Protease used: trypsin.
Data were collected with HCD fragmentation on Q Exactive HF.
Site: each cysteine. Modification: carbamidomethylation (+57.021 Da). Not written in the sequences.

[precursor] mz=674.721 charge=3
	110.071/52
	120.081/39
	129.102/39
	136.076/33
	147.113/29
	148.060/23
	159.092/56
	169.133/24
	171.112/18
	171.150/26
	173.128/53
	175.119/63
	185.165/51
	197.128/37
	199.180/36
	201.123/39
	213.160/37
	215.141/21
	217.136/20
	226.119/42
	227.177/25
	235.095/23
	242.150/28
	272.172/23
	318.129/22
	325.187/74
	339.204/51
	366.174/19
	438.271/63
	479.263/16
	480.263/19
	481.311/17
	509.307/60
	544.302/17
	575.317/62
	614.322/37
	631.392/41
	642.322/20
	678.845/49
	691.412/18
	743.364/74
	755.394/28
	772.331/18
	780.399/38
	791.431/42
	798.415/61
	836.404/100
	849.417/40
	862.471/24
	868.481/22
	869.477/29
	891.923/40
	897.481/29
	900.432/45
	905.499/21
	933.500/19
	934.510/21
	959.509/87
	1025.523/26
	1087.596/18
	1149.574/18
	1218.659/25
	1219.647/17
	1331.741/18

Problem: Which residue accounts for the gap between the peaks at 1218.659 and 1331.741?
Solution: The two peaks differ by 113.082; this matches leucine or isoleucine (L/I), residue mass 113.084.

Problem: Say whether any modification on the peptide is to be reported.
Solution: No modification to report.

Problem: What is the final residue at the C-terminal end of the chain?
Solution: Residue: arginine (R).

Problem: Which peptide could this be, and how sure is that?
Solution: IVVEHLIMKPACPLFVR 99%

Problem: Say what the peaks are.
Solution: 175.119: y1 +R; 631.392: y5; 791.431: y6 +C; 862.471: y7 +A; 959.509: y8 +P; 480.263: y8++; 1087.596: y9 +K; 544.302: y9++; 1218.659: y10 +M; 1331.741: y11 +I; 905.499: y15++; 213.160: b2 +IV; 691.412: b6; 185.165: a2; 366.174: VEH internal; 479.263: VEHL internal; 110.071: immonium H; 120.081: immonium F